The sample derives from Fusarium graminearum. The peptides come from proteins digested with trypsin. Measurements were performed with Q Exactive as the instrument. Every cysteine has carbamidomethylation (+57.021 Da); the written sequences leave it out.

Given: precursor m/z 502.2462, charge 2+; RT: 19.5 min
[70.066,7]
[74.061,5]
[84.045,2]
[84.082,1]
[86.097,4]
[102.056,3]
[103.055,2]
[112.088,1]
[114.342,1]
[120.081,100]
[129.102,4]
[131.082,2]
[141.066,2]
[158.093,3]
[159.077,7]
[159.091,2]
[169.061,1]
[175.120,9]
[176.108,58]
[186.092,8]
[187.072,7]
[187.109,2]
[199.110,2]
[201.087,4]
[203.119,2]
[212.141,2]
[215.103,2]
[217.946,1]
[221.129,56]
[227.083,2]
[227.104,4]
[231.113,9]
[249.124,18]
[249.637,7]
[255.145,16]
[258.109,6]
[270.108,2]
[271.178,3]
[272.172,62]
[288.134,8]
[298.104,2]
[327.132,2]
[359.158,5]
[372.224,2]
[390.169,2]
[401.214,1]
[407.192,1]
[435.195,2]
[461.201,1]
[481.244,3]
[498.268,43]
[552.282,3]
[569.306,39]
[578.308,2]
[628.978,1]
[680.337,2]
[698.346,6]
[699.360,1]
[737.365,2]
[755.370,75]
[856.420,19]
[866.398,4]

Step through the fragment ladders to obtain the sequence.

The precursor sits at m/z 502.2462 with charge 2+, so the neutral mass is 1002.478 Da.

In the y series, reading runs from the C-terminus and begins at water plus a proton (19.018):
y1 175.120: +156.102 = R
y2 272.172: +97.052 = P
y3 401.214: +129.042 = E
y4 498.268: +97.054 = P
y5 569.306: +71.038 = A
y6 698.346: +129.040 = E
y7 755.370: +57.024 = G
y8 856.420: +101.050 = T
Spacing between the final y ion and MH+: 147.07 = F

The assignment is FTGEAPEPR, and calculation gives its mass as 1002.477 Da.

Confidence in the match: confident
Interpreted peaks: 120.081: imm. F, 755.370: y7, 272.172: y2, 221.129: a2, 498.268: y4, 569.306: y5, 856.420: y8, 249.124: b2, 255.145: y2-NH3, 175.120: y1, 231.113: b2-H2O, 288.134: b3-H2O, 187.072: internal GE, 249.637: y4++, 159.077: internal TG, 70.066: imm. P, 258.109: internal GEA, 698.346: y6, 74.061: imm. T, 359.158: internal TGEA, 201.087: internal EA, 227.104: internal PE, 102.056: imm. E, 481.244: y4-NH3, 552.282: y5-NH3, 158.093: y1-NH3, 141.066: internal TG-H2O, 737.365: y7-H2O, 84.045: imm. E-H2O, 199.110: internal PE-CO, 131.082: internal TG-CO, 680.337: y6-H2O, 112.088: imm. R-NH3, 401.214: y3, 169.061: internal GE-H2O